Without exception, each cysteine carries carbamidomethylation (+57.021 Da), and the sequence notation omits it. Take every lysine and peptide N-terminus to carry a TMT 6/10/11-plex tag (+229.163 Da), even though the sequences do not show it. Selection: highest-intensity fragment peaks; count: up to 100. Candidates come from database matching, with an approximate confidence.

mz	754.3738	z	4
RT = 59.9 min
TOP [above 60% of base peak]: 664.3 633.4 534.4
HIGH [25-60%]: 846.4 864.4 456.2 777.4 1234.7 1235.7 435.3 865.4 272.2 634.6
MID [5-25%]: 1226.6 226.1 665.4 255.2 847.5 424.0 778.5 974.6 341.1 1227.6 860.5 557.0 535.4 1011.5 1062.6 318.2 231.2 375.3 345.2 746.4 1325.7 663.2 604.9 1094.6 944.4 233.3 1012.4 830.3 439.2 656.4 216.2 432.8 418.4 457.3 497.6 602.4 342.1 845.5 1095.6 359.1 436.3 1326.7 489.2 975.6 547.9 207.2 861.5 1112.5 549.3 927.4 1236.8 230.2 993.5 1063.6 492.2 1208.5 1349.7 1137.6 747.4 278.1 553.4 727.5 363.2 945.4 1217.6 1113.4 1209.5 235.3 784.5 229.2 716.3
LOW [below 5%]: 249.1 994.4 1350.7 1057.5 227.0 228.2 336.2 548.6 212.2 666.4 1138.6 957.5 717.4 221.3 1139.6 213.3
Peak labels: {"272.2": "y2 +PR", "435.3": "y3 +Y", "534.4": "y4 +V", "633.4": "y5 +V", "746.4": "y6 +L", "860.5": "y7 +N", "974.6": "y8 +N", "1137.6": "y9 +Y", "1234.7": "y10 +P", "1349.7": "y11 +D", "845.5": "y14^2+ +PQD", "345.2": "b1 +D", "492.2": "b2 +F", "549.3": "b3 +G", "664.3": "b4 +D", "777.4": "b5 +L", "864.4": "b6 +S", "1011.5": "b7 +F", "1112.5": "b8 +T", "1226.6": "b9 +N", "1325.7": "b10 +V", "255.2": "y2-NH3", "957.5": "y8-NH3", "1217.6": "y10-NH3", "846.4": "b6-H2O", "1094.6": "b8-H2O", "436.3": "y3 iso1", "535.4": "y4 iso1", "634.6": "y5 iso1", "665.4": "b4 iso1", "747.4": "y6 iso1", "778.5": "b5 iso1", "847.5": "b6-H2O iso1", "861.5": "y7 iso1", "865.4": "b6 iso1", "975.6": "y8 iso1", "1012.4": "b7 iso1", "1095.6": "b8-H2O iso1", "1113.4": "b8 iso1", "1138.6": "y9 iso1", "1227.6": "b9 iso1", "1235.7": "y10 iso1", "1326.7": "b10 iso1", "1350.7": "y11 iso1"}
Matches:
* DFGDLSFTNVPQDDPYNNLVVYPR (confidence 99%)
Modified residues: only the fixed ones
Elemental formula: C134[13C]4H201N32[15N]O43
Theoretical neutral mass: 3013.4661 Da
Source protein: Arginase-2, mitochondrial (Arg2, O08691)
Location: 67-90
Protein's organism: Mus musculus
Precursor neutral mass: 3013.466 Da
Order not fixed by the main ion series: P11-D13, P23-R24

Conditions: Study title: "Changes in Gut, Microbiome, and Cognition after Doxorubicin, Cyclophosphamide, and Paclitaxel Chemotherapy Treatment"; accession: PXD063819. The sample comes from Mus musculus. The protease used was trypsin. The peptides were measured on Orbitrap Eclipse. Fragment m/z values are accurate only to about 0.5.